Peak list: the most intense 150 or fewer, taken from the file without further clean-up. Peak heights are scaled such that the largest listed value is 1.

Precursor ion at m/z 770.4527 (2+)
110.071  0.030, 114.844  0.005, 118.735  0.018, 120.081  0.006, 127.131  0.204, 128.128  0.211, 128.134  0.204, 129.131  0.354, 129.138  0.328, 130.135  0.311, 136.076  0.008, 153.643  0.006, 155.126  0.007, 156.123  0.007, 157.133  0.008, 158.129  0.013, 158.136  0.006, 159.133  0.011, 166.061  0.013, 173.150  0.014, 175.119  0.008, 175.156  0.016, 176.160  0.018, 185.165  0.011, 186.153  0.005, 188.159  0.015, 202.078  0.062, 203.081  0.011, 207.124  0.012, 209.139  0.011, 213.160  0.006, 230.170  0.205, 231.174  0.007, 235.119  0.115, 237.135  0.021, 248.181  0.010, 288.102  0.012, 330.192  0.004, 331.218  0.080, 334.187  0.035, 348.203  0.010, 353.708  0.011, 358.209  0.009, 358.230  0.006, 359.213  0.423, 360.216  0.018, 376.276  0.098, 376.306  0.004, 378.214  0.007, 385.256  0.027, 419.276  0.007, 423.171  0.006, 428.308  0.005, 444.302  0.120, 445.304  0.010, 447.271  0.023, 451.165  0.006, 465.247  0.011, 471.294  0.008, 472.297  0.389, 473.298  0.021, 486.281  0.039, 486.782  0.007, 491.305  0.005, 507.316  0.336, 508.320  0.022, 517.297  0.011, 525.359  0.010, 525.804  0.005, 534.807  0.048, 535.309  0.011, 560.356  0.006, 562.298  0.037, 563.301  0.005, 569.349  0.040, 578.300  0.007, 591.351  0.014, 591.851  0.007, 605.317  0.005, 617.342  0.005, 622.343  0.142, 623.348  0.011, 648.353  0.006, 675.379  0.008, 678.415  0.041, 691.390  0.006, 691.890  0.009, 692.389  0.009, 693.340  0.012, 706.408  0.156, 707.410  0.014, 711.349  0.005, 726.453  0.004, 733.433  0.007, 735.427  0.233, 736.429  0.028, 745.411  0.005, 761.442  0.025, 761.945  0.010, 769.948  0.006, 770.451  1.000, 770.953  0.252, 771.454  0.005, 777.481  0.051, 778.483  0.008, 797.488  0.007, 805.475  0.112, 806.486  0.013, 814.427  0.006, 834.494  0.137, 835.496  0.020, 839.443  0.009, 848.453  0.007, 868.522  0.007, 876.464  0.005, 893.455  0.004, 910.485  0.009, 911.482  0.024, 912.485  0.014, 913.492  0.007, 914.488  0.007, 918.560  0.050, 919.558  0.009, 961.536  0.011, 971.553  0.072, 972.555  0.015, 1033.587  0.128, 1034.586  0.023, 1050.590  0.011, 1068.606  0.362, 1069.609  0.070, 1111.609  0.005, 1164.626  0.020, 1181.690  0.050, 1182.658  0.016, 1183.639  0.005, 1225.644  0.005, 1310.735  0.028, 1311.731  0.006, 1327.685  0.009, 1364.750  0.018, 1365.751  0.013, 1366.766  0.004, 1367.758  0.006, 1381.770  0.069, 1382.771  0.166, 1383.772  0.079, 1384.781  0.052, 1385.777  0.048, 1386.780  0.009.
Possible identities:
- (tmt)-ELPHVIDMK(tmt) (99%)
Mods: a TMT 6/10/11-plex tag on the N-terminus and a TMT 6/10/11-plex tag on K9
Theoretical neutral mass: 1538.8896 Da
Backbone bonds with an ion: 8 of 8
Protein: Signal peptidase I (lepB, A0A411DQV7)
Residues whose order the peaks leave open: none
Interpreted peaks:
770.45,precursor^2+
359.21,b1
472.30,b2
1068.61,y7
129.13,reporter ion
507.32,y2
129.14,reporter ion
130.14,reporter ion
770.95,precursor^2+ iso1
735.43,y4
128.13,reporter ion
230.17,tag ion
127.13,reporter ion
128.13,reporter ion
706.41,b4
622.34,y3
834.49,y5
1033.59,b7
444.30,a2
235.12,int PH
805.48,b5
376.28,y1
331.22,a1
971.55,y6
1069.61,y7 iso1
777.48,a5
918.56,b6
1181.69,y8
534.81,y7^2+
678.42,a4
569.35,b3
486.28,y6^2+
562.30,int PHVID
334.19,int PHV
110.07,immonium H
736.43,y4 iso1
761.44,precursor-18^2+
447.27,int LPHV
1034.59,b7 iso1
508.32,y2 iso1
237.14,int HV
473.30,b2 iso1
1164.63,b8
835.50,y5 iso1
360.22,b1 iso1
972.56,y6 iso1
591.35,y8^2+
707.41,b4 iso1
806.49,b5 iso1
693.34,int PHVIDM
207.12,int PH-28
517.30,b7^2+
535.31,y7^2+ iso1
623.35,y3 iso1
1050.59,y7-18
185.17,int VI-28
353.71,b4^2+
209.14,int HV-28
465.25,int HVID
761.95,precursor-18^2+ iso1
445.30,a2 iso1
348.20,int LPH
919.56,b6 iso1
778.48,a5 iso1
231.17,tag ion iso1
486.78,y6^2+ iso1
591.85,y8^2+ iso1
213.16,int VI
605.32,y3-17
563.30,int PHVID iso1
525.80,y7-18^2+
771.45,precursor^2+ iso2

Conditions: The sample material stems from Chryseobacterium sp. P567. Conditions of this sample: strain: WX1; material: cells; time: 24 h; medium: doxycycline degradation medium. Peptides were generated by digestion with trypsin. Fragment spectra were generated by HCD and measured on Orbitrap Exploris 480.